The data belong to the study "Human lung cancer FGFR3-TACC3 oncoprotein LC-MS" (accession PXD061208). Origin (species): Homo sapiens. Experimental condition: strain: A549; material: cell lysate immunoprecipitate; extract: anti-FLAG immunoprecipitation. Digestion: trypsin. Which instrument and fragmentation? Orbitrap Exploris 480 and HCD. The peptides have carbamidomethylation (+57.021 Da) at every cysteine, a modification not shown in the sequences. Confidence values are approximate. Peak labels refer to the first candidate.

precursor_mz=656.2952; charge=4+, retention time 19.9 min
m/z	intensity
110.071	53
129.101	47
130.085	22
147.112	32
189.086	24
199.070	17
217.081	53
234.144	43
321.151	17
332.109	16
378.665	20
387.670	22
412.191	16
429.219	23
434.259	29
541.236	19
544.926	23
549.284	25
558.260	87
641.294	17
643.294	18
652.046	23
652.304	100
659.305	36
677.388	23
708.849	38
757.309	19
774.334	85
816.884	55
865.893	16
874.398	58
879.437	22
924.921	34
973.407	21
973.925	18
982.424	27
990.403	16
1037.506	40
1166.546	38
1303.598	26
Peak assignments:
m/z 147.112: y1
m/z 234.144: y2
m/z 434.259: y4
m/z 549.284: y5
m/z 879.437: y8
m/z 1037.506: y10
m/z 1166.546: y11
m/z 1303.598: y12
m/z 652.304: y12^2+
m/z 708.849: y13^2+
m/z 816.884: y15^2+
m/z 544.926: y15^3+
m/z 874.398: y16^2+
m/z 924.921: y17^2+
m/z 429.219: b4
m/z 558.260: b5
m/z 659.305: b6
m/z 774.334: b7
m/z 387.670: b7^2+
m/z 990.403: b9
m/z 973.407: b18^2+
m/z 129.101: y1-H2O
m/z 130.085: y1-NH3
m/z 973.925: y18-NH3^2+
m/z 412.191: b4-NH3
m/z 541.236: b5-NH3
m/z 641.294: b6-H2O
m/z 321.151: b6-H2O^2+
m/z 757.309: b7-NH3
m/z 378.665: b7-H2O^2+
m/z 189.086: SE-CO internal
m/z 199.070: SE-H2O internal
m/z 217.081: SE internal
m/z 332.109: DTD internal
m/z 110.071: H immonium
Plausible peptides:
1) QRGSETDTDSEIHESASDKDSLSK (prob. 99%)
Modifications: none
Formula: C103H168N32O48
Monoisotopic mass: 2621.1689 Da
Intensity explained: 92%
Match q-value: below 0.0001
Species: Homo sapiens
Observed mass: 2621.152 Da
Residues whose order the peaks leave open: Q1-S4, S10-E11, S15-A16, S17-D18, S21-L22